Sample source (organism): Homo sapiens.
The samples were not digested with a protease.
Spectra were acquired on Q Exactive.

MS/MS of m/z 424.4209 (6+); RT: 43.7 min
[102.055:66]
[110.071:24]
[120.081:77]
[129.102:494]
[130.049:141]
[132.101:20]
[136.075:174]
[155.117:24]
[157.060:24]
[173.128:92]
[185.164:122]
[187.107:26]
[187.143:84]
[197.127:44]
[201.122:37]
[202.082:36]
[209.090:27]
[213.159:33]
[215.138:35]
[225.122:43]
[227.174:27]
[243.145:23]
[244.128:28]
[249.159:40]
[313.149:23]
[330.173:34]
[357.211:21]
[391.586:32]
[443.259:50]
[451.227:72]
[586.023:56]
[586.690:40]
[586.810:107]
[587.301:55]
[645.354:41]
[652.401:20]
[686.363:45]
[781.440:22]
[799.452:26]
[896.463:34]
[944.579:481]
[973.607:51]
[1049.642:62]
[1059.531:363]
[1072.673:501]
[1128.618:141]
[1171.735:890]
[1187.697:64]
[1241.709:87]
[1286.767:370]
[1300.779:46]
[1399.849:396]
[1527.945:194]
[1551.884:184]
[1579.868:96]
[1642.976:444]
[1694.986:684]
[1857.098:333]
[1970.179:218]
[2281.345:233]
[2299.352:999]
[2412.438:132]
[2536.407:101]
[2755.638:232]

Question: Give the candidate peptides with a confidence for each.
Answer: {"(ac)-SLSNKLTLDKLDVKGKRVVMRV": "confident, 99%"}

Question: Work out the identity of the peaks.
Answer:
mz,ion
102.055,a1
130.049,b1
173.128,internal LS-CO
201.122,internal LS
202.082,internal SN
215.138,a2
225.122,b2-H2O
243.145,internal NK
244.128,internal DK
330.173,internal SNK
357.211,internal LDK
443.259,internal LSNK
586.023,y15³⁺
799.452,b14²⁺
944.579,y8
1049.642,y18²⁺
1072.673,y9
1171.735,y10
1286.767,y11
1399.849,y12
1527.945,y13
1642.976,y14
1857.098,y16
1970.179,y17
2281.345,y20-H2O
2299.352,y20
2412.438,y21